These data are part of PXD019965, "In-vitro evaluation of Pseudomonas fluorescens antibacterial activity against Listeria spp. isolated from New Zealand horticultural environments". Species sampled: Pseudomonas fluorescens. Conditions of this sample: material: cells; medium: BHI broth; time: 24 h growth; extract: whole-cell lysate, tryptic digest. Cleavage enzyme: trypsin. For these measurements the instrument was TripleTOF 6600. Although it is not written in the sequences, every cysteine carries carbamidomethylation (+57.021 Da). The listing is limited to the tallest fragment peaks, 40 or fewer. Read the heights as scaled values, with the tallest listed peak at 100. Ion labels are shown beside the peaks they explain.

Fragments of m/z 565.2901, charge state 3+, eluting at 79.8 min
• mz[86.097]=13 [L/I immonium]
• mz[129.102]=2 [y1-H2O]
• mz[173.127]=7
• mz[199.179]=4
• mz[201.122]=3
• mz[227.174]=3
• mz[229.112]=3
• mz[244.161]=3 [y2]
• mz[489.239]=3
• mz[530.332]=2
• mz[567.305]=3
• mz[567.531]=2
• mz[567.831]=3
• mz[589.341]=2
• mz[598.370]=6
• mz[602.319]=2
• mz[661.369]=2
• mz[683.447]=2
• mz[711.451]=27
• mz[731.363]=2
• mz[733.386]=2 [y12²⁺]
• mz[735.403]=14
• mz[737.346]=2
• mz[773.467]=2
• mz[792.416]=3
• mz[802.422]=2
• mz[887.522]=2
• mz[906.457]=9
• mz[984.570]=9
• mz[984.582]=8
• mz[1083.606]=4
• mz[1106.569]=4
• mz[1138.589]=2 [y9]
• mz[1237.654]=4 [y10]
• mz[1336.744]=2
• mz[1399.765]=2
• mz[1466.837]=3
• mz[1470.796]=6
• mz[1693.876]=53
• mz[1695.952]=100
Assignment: NNEVVDETWHLLPK 90%
Modified residues: none
Precursor error: +0.8 ppm
Bond coverage: 4 of 13
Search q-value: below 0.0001
Observed mass: 1692.848 Da